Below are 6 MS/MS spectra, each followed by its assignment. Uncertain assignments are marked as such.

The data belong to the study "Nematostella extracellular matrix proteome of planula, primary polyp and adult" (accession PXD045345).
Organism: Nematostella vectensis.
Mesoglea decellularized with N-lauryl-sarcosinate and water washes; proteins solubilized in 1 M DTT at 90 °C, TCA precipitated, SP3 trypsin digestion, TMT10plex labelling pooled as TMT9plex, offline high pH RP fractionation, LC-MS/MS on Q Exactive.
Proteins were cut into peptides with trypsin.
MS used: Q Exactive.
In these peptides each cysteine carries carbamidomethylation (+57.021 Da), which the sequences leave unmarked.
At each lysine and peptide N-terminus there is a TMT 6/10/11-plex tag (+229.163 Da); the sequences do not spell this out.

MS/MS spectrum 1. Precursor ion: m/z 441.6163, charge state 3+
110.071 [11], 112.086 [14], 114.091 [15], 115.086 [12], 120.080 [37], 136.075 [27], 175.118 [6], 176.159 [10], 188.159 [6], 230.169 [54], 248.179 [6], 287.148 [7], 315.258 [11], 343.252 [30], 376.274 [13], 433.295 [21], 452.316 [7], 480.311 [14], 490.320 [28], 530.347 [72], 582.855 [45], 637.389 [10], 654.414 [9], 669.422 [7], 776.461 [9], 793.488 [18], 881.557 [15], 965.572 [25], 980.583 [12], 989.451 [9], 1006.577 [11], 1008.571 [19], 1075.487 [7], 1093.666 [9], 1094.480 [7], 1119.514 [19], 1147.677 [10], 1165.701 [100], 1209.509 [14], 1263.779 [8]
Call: IFFRPGK (strong)
Calculated monoisotopic mass: 1321.8276 Da | Error: -0.4 ppm | Cleavages seen: 6 of 6 | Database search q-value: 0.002 | Observed mass: 1321.827 Da | Order not shown by the fragments: none
Fragment matches: {"112.086": "immonium R-NH3", "120.080": "immonium F", "230.169": "whole tag", "315.258": "a1", "343.252": "b1", "376.274": "y1", "433.295": "y2", "490.320": "b2", "530.347": "y3", "637.389": "b3", "669.422": "y4-NH3", "776.461": "b4-NH3", "793.488": "b4", "980.583": "y6"}

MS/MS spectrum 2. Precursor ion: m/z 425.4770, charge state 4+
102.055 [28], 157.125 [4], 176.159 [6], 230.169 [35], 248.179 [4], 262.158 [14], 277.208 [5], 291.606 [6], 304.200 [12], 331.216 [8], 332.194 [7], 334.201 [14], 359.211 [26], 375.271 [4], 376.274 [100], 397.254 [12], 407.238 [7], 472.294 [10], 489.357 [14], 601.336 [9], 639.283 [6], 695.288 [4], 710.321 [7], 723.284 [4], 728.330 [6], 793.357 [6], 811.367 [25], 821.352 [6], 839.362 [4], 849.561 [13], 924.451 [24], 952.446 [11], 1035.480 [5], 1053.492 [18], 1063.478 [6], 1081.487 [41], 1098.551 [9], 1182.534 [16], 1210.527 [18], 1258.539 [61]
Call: none found
Observed mass: 1697.879 Da

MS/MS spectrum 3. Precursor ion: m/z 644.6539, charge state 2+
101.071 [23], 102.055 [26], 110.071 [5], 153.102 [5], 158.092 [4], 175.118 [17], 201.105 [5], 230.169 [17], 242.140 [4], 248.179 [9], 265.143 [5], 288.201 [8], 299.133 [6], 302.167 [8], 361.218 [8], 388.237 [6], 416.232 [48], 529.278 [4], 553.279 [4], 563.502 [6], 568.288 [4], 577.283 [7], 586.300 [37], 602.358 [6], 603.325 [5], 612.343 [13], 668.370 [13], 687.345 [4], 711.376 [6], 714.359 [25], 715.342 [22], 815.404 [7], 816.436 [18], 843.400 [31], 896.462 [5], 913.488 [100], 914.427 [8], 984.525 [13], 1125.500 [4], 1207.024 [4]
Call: not identified
Observed mass: 1287.293 Da

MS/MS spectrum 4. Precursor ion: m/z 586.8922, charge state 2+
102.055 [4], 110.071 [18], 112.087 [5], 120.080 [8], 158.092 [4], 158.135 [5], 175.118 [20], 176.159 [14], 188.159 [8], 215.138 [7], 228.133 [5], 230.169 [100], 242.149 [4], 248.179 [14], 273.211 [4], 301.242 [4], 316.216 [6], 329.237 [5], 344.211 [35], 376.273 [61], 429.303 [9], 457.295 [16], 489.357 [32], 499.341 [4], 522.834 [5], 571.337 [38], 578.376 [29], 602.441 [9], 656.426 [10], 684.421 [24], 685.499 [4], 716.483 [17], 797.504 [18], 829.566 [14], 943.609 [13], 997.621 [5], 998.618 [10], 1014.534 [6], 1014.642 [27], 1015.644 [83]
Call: GGINLIK (moderate)
Observed mass: 1171.770 Da
Fragment matches: {"228.133": "internal IN", "230.169": "whole tag", "316.216": "a2", "344.211": "b2", "376.273": "y1", "429.303": "a3", "457.295": "b3", "489.357": "y2", "571.337": "b4", "578.376": "p-NH3++", "602.441": "y3", "656.426": "a5", "684.421": "b5", "716.483": "y4", "797.504": "b6", "829.566": "y5"}

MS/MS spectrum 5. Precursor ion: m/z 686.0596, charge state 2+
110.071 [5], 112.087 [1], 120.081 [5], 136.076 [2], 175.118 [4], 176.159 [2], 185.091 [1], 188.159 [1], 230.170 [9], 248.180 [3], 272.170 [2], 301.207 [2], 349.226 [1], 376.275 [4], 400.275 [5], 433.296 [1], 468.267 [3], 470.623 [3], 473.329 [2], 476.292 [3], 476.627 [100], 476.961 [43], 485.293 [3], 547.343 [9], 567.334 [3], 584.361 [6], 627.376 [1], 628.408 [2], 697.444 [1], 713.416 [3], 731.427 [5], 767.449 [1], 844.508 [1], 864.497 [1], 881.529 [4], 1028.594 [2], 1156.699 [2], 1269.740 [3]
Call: no confident match
Observed mass: 1370.105 Da

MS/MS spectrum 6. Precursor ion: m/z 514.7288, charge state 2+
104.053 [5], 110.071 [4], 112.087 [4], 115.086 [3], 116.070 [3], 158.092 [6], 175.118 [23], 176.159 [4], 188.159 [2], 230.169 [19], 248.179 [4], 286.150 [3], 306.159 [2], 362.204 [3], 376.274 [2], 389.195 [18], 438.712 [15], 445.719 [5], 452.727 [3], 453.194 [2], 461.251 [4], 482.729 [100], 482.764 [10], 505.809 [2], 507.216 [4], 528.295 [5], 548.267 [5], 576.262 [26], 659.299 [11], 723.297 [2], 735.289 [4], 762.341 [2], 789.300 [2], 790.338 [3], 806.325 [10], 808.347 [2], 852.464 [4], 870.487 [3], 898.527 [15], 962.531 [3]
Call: unassigned
Observed mass: 1027.443 Da